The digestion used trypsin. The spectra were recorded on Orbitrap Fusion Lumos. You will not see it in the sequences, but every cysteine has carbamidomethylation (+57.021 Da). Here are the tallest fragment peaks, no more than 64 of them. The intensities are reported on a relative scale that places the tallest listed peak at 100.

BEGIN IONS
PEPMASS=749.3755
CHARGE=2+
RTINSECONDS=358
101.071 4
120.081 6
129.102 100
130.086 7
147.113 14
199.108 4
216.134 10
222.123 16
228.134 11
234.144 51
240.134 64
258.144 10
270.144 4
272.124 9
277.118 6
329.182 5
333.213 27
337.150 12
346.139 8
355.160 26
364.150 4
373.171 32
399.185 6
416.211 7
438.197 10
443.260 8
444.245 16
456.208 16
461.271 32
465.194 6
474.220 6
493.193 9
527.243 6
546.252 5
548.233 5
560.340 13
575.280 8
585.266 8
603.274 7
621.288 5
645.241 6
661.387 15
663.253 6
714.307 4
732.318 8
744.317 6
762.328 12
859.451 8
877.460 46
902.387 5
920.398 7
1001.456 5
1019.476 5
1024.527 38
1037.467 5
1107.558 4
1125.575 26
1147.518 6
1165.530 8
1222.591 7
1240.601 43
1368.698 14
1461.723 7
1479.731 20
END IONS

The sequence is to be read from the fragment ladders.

The precursor's neutral mass is 1496.736 Da, given m/z 749.3755 and charge 2+.

We read the y series from the C-terminus, starting from water plus a proton (19.018):
y1 147.113: +128.095 = K
y2 234.144: +87.031 = S
y3 333.213: +99.069 = V
y4 461.271: +128.058 = Q
y5 560.340: +99.069 = V
y6 661.387: +101.047 = T
y8 877.460: +216.073 = a gap that fits D + T, or E + S (order open)
y9 1024.527: +147.067 = F
y10 1125.575: +101.048 = T
y11 1240.601: +115.026 = D
y12 1368.698: +128.097 = K
Interval from the last y ion to the full peptide (MH+): 129.05 = E

In the b series, reading runs from the N-terminus and begins at a proton (1.007):
b2 258.144: +257.137 = a gap that fits E + K, or R + T (order open)
b3 373.171: +115.027 = D
b4 474.220: +101.049 = T
b5 621.288: +147.068 = F
b ion 1037.467: +416.179 = unidentified residues
b ion 1165.530: +128.063 = Q
Between the last b ion and the whole peptide (MH+ - H2O): 314.20 = unidentified residues

Reading, N- to C-terminus: EKDTF{216.073}TVQVSK (unresolved stretches are given as masses).

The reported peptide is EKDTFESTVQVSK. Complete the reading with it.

ES accounts for the 216.073 gap (calc. 216.075).
The whole peptide comes to 1496.736 Da, against 1496.736 measured.

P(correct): 99%
Explained peaks: 129.102 [y1-H2O] | 240.134 [b2-H2O] | 234.144 [y2] | 877.460 [y8] | 1240.601 [y11] | 1024.527 [y9] | 373.171 [b3] | 461.271 [y4] | 333.213 [y3] | 355.160 [b3-H2O] | 1125.575 [y10] | 444.245 [y4-NH3] | 456.208 [b4-H2O] | 661.387 [y6] | 1368.698 [y12] | 147.113 [y1] | 560.340 [y5] | 228.134 [int. VQ] | 258.144 [b2] | 216.134 [y2-H2O] | 493.193 [int. DTFE] | 1165.530 [b10] | 859.451 [y8-H2O] | 443.260 [y4-H2O] | 346.139 [int. DTF-H2O] | 732.318 [b6-H2O] | 603.274 [b5-H2O] | 1222.591 [y11-H2O] | 130.086 [y1-NH3] | 416.211 [int. STVQ] | 920.398 [b8-H2O] | 120.081 [immonium F] | 1147.518 [b10-H2O] | 474.220 [b4] | 465.194 [int. TFES] | 277.118 [int. FE] | 621.288 [b5] | 329.182 [int. TVQ] | 1037.467 [b9] | 101.071 [immonium Q] | 1107.558 [y10-H2O] | 364.150 [int. DTF]